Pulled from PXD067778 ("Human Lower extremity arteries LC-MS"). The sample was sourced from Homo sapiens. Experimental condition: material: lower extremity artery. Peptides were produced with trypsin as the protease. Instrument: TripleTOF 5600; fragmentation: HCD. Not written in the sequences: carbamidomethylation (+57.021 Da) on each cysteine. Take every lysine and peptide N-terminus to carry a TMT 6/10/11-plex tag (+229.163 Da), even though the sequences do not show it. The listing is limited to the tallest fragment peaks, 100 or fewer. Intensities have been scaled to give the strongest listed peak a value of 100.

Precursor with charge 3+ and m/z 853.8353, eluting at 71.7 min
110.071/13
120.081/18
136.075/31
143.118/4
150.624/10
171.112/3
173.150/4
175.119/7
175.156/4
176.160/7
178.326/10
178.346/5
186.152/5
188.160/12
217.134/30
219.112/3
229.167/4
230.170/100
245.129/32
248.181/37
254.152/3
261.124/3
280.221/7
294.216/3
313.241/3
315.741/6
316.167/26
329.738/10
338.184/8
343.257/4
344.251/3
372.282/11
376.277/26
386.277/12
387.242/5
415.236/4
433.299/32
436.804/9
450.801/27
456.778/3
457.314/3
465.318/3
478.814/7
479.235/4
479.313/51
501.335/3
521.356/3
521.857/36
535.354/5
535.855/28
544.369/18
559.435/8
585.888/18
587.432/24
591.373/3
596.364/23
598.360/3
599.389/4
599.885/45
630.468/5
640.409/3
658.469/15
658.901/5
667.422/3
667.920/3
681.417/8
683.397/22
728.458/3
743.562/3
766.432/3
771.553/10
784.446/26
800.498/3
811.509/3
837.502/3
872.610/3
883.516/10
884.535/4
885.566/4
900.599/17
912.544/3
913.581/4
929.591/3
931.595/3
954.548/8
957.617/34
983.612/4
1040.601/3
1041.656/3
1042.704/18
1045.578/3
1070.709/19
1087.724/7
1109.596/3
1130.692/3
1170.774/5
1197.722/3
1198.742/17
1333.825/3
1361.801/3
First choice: KALEGLQYPFAVTSYGK
Conf.: secure
Not ruled out: none in contention
Modifications: only the fixed ones | Molecular formula: C112[13C]12H194N23[15N]3O31 | Monoisotopic mass: 2558.4717 Da | Error: +4.8 ppm | Bonds covered: 15 of 16 | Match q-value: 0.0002 | Measured neutral mass: 2558.484 Da
Peaks accounted for: 120.08 = Imm-F; 136.08 = Imm-Y; 143.12 = GL-CO internal; 171.11 = GL internal; 217.13 = PF-CO internal; 219.11 = FA internal; 230.17 = tag ion; 245.13 = PF internal; 261.12 = YP internal; 294.22 = b1(2+); 316.17 = PFA internal; 329.74 = b2(2+); 376.28 = y1; 386.28 = b3(2+); 415.24 = PFAV internal; 433.30 = y2; 450.80 = b4(2+); 479.24 = YPFA internal; 479.31 = b5(2+); 535.86 = b6(2+); 559.44 = a1; 587.43 = b1; 591.37 = b7-NH3(2+); 596.36 = y3; 599.89 = b7(2+); 630.47 = a2; 658.47 = b2; 681.42 = b8(2+); 683.40 = y4; 743.56 = a3; 766.43 = y5-H2O; 771.55 = b3; 784.45 = y5; 883.52 = y6; 900.60 = b4; 954.55 = y7; 957.62 = b5; 1042.70 = a6; 1070.71 = b6